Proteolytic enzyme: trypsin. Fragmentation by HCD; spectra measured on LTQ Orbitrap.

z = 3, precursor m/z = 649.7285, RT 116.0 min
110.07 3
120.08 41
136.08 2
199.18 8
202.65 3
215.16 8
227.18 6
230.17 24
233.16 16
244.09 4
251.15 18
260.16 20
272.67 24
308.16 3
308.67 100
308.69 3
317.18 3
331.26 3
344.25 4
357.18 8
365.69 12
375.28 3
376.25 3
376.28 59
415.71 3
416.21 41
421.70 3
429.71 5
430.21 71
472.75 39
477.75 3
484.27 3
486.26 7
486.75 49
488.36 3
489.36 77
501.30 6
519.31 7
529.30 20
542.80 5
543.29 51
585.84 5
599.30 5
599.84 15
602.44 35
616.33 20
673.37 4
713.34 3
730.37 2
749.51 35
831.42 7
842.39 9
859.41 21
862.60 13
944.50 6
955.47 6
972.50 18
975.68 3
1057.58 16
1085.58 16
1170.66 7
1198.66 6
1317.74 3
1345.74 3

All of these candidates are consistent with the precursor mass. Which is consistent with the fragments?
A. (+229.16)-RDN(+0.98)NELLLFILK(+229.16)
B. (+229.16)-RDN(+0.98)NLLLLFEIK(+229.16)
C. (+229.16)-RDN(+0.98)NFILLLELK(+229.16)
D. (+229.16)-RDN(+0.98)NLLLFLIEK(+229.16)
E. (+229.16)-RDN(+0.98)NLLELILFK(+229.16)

A ((+229.16)-RDN(+0.98)NELLLFILK(+229.16)).

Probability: 0.99
Explained peaks: 120.08 = imm(F) | 199.18 = internal LL-CO | 227.18 = internal LL | 230.17 = intact tag | 244.09 = internal NE | 251.15 = b2++ | 308.67 = b3++ | 357.18 = b4-NH3++ | 365.69 = b4++ | 376.28 = y1 | 421.70 = b5-NH3++ | 430.21 = b5++ | 477.75 = b6-H2O++ | 484.27 = b2-NH3 | 486.75 = b6++ | 489.36 = y2 | 501.30 = b2 | 543.29 = b7++ | 599.30 = b3-NH3 | 599.84 = b8++ | 602.44 = y3 | 616.33 = b3 | 673.37 = b9++ | 713.34 = b4-NH3 | 730.37 = b4 | 749.51 = y4 | 831.42 = a5 | 842.39 = b5-NH3 | 859.41 = b5 | 862.60 = y5 | 944.50 = a6 | 955.47 = b6-NH3 | 972.50 = b6 | 975.68 = y6 | 1057.58 = a7 | 1085.58 = b7 | 1170.66 = a8 | 1198.66 = b8 | 1317.74 = a9 | 1345.74 = b9